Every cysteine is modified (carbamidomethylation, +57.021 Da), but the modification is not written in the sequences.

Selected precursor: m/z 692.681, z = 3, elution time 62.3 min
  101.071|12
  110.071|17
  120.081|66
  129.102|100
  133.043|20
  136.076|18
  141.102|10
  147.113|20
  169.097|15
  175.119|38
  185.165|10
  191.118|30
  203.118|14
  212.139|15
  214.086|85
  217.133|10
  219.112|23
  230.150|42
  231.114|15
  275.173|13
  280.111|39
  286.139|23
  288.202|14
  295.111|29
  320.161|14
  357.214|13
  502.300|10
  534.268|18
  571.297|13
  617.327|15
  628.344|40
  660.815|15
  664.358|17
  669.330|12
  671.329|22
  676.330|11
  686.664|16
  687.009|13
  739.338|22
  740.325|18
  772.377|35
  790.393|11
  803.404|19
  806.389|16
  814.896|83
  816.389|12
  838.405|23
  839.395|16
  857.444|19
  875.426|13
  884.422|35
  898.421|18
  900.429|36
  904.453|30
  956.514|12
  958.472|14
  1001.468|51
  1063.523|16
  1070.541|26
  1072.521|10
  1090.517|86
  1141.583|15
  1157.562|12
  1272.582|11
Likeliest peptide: AFTKPFNEAGIQTHMLDR
Estimated probability: 99%
Modified residues: none
Share of listed intensity explained: 32%
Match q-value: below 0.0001
Neutral mass: 2075.021 Da
Order taken from the database: A1-F2, P5-E8, M15-D17
Peaks accounted for:
- y1, 175.119
- y4, 534.268
- y5, 671.329
- y6, 772.377
- y7, 900.429
- y9, 1070.541
- y10, 1141.583
- y10(2+), 571.297
- y14(2+), 814.896
- b2, 219.112
- b3, 320.161
- b10, 1063.523
- y14-17(2+), 806.389
- a2, 191.118
- prec-17(3+), 687.009
- imm Q, 101.071
- imm H, 110.071
- imm F, 120.081
Likely co-fragmented peptide: FM[+15.9949]GETWDQVQK (2+), giving y1 147.113, y2 275.173, b2 295.111, y4 502.300, y5 617.327, y6 803.404, y7 904.453, y9 1090.517

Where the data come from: Proteins were proteolysed with trypsin. For these measurements the instrument was Orbitrap Exploris 480 and fragmentation was done by HCD.